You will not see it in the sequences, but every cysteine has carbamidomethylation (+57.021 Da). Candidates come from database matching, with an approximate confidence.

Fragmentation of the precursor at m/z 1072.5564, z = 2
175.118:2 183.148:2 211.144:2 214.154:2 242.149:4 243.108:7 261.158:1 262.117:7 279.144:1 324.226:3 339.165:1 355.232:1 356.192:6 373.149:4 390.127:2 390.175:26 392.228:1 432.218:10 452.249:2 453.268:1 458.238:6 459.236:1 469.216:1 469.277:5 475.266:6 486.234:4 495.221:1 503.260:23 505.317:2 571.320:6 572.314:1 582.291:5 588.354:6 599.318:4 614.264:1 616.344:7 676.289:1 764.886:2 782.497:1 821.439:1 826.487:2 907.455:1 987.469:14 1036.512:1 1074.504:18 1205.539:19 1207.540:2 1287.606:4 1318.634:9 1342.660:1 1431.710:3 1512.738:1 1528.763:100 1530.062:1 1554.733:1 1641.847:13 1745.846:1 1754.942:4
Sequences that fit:
1. FNQILPLLMSPTLEDQER (secure)
Modified residues: none
Calculated mass: 2143.0983 Da
From protein: Splicing factor 3B subunit 1 (SF3B1, O75533)
Residues: 532-549
Taxon: Homo sapiens
Measured neutral mass: 2143.098 Da
Stretches of unproven order: F1-N2, P11-L13, E14-D15, Q16-E17
Explained peaks: y1 = 175.118, y3 = 432.218, y5 = 676.289, y8 = 987.469, y9 = 1074.504, y10 = 1205.539, y11 = 1318.634, y12 = 1431.710, y13 = 1528.763, y13++ = 764.886, y14 = 1641.847, y15 = 1754.942, b2 = 262.117, b3 = 390.175, b4 = 503.260, b5 = 616.344, b7 = 826.487, b3-NH3 = 373.149, b4-NH3 = 486.234, b5-NH3 = 599.318, a4 = 475.266, internal LP-CO = 183.148, internal LP = 211.144, internal QI-CO = 214.154, internal QI = 242.149, internal NQ = 243.108, internal ILP = 324.226, internal QIL = 355.232, internal NQI = 356.192, internal NQIL = 469.277

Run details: Material from Homo sapiens was analysed. Experimental condition: strain: K562; treatment: none (nuclear proteome); extract: nuclear extract, FASP digest; method: label-free, SAX fractionation; fraction: SAX pH 3. The method of fragmentation was HCD.